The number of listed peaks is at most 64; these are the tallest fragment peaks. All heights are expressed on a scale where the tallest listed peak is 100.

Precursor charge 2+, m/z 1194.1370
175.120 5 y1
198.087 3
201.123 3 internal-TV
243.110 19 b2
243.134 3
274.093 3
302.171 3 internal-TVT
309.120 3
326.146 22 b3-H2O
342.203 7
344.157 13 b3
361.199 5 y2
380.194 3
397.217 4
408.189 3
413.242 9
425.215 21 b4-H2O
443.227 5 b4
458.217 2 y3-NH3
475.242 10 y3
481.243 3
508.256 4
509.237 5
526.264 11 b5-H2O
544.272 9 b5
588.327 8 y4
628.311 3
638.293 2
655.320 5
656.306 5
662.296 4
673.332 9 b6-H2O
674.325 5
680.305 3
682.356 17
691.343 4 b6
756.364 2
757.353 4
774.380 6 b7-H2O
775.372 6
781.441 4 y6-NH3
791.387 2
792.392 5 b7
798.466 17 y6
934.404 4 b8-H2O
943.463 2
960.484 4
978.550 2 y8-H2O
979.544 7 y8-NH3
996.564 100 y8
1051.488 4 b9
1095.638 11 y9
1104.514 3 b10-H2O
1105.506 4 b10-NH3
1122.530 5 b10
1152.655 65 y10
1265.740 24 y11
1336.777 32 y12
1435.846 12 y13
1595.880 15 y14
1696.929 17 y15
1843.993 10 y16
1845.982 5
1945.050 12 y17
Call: (cam)-GQTVTFTC(cam)VAIGVPTPIINWR (0.55)
Measured neutral mass: 2386.259 Da

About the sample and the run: The analysed material came from Sus scrofa domesticus. Recorded for this sample: material: decellularized heart extracellular matrix hydrogel. Enzyme used for proteolysis: trypsin. Fragmentation: HCD; instrument: Q Exactive HF.